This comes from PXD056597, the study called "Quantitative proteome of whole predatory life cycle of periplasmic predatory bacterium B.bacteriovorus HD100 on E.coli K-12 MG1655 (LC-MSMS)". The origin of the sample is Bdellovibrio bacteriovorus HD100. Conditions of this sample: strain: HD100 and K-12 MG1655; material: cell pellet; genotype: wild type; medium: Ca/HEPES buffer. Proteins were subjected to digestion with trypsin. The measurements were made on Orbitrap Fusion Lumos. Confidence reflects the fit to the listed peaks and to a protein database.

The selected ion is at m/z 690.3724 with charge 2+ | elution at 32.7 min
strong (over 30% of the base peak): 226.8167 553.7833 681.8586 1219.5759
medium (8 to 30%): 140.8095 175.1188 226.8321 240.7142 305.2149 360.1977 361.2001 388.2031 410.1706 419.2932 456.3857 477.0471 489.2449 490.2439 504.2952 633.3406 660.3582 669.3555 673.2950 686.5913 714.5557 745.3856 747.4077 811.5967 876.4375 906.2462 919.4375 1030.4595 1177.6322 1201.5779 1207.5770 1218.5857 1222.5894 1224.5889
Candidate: [+304.2071]-RGNDEVMVR, 98%
Elemental formula: C50[13C]7H99N17[15N]2O18S | Calculated monoisotopic mass: 1378.7312 Da | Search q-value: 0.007 | Source protein: Aconitate hydratase (acnA, Q6MIH9) | Organism: Bdellovibrio bacteriovorus
Fragment annotation: 175.1188: y1; 504.2952: y4; 633.3406: y5; 919.4375: y8; 747.4077: b4; 553.7833: b7^2; 388.2031: y3-NH3; 681.8586: precursor-NH3^2; 305.2149: intact tag